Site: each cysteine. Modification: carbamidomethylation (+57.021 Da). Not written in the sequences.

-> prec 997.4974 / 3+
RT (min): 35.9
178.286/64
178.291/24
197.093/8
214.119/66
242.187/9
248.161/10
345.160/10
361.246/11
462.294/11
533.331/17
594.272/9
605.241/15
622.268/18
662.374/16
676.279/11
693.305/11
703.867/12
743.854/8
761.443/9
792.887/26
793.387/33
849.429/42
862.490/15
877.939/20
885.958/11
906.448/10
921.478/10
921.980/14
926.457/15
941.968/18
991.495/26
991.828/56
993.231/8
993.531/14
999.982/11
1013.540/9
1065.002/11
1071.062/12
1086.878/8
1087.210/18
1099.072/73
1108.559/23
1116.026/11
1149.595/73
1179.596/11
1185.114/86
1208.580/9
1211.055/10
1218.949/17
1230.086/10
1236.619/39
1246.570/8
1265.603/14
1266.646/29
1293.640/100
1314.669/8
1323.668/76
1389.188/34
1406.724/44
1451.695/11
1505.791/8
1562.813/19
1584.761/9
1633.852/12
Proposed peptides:
1. VNMGGYATGNALAHAGVIGGADMTVEATLTK (0.99)
Elemental formula: C127H208N36O43S2; Monoisotopic mass: 2989.4637 Da; Bonds covered: 25 of 30; Protein: L-asparaginase 1 (ansA, P0A963); Location: 278-308; Species: Escherichia coli; Precursor neutral mass: 2989.470 Da; Order taken from the database: V1-N2, G9-N10, A11-L12, T30-K31
Peak identities: [(197.09, "b2-NH3"), (214.12, "b2"), (248.16, "y2"), (345.16, "b3"), (361.25, "y3"), (462.29, "y4"), (533.33, "y5"), (594.27, "a6"), (605.24, "b6-NH3"), (622.27, "b6"), (662.37, "y6"), (676.28, "b7-NH3"), (693.31, "b7"), (703.87, "y14^2+"), (761.44, "y7"), (792.89, "b17^2+"), (793.39, "b17^2+ 13C"), (849.43, "b18^2+"), (862.49, "y8"), (877.94, "b19^2+"), (885.96, "y18^2+"), (906.45, "b20^2+"), (921.48, "y19^2+"), (921.98, "y19^2+ 13C"), (926.46, "y29^3+"), (941.97, "b21^2+"), (991.50, "p-H2O^3+"), (991.83, "p-NH3^3+"), (993.53, "y9"), (1013.54, "y21^2+"), (1065.00, "b23^2+"), (1099.07, "y23^2+"), (1108.56, "y10"), (1149.60, "y24^2+"), (1179.60, "y11"), (1185.11, "y25^2+"), (1236.62, "y12"), (1266.65, "y26^2+"), (1293.64, "y13"), (1314.67, "y28-H2O^2+"), (1323.67, "y28^2+"), (1389.19, "y29^2+"), (1406.72, "y14"), (1505.79, "y15"), (1562.81, "y16"), (1584.76, "b17"), (1633.85, "y17")]

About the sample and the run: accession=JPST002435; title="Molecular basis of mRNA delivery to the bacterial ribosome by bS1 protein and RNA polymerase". Organism: Escherichia coli. Conditions of this sample: fraction: peptide SEC fraction 6. The protease used was trypsin. Peptides were fragmented with HCD and the spectra were recorded on Orbitrap Fusion Lumos.